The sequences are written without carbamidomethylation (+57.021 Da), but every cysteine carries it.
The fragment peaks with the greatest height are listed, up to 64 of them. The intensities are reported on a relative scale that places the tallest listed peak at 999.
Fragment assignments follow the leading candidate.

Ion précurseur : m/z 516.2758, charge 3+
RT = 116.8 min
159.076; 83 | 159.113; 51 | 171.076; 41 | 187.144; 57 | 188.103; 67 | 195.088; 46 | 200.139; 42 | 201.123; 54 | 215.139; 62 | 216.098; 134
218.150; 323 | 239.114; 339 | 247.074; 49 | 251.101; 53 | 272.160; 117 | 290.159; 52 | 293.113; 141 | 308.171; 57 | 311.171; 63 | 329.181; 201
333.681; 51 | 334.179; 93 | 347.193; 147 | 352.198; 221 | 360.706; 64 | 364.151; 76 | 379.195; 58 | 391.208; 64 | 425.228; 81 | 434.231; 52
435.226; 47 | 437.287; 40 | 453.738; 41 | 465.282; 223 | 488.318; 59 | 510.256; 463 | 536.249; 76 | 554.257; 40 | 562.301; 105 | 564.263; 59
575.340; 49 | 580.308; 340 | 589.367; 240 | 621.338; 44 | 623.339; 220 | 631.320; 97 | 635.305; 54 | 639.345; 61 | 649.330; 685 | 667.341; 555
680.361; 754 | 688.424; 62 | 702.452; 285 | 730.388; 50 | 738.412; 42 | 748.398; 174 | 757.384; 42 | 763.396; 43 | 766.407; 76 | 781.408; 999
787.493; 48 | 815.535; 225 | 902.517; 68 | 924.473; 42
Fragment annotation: y2 = 218.150, y3 = 347.193, y4 = 510.256, y5 = 623.339, y6 = 680.361, y7 = 781.408, y7^2 = 391.208, b2 = 239.114, b3 = 352.198, b4 = 465.282, b5 = 580.308, b6 = 667.341, b7 = 766.407, b8^2 = 434.231, b9 = 924.473, y2-H2O = 200.139, y2-NH3 = 201.123, y3-H2O = 329.181, y7-H2O = 763.396, b5-H2O = 562.301, b6-H2O = 649.330, b7-H2O = 748.398, b8-H2O^2 = 425.228, b9-H2O^2 = 453.738, a4 = 437.287, a6 = 639.345, a7 = 738.412, internal TG = 159.076, internal TI-CO = 187.144, internal TI = 215.139, internal TGL = 272.160, internal YE = 293.113, internal YEA = 364.151, internal TGLY = 435.226
Peptide call: HTIIDSVTGLYEAK
Conf.: 99%
Precursor error: +1.1 ppm
Bonds covered: 11 of 13
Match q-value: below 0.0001
Observed mass: 1545.806 Da
Probable co-eluting peptide: NTLITSLLR, charge 2, m/z 515.82; its peaks: b2 = 216.098, y4 = 488.318, y5 = 589.367, y6 = 702.452, y7 = 815.535

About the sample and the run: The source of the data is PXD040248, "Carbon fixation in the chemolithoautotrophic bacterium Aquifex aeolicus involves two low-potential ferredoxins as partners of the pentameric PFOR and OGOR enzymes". The specimen is from Aquifex aeolicus. Experimental condition: strain: VF5; material: cells; medium: SME mineral medium with thiosulfate under H2/CO2; time: late exponential phase; extract: total protein extract (5% SDS), S-Trap digestion. Protein digestion was performed with trypsin. Instrument = Q Exactive; fragmentation = HCD.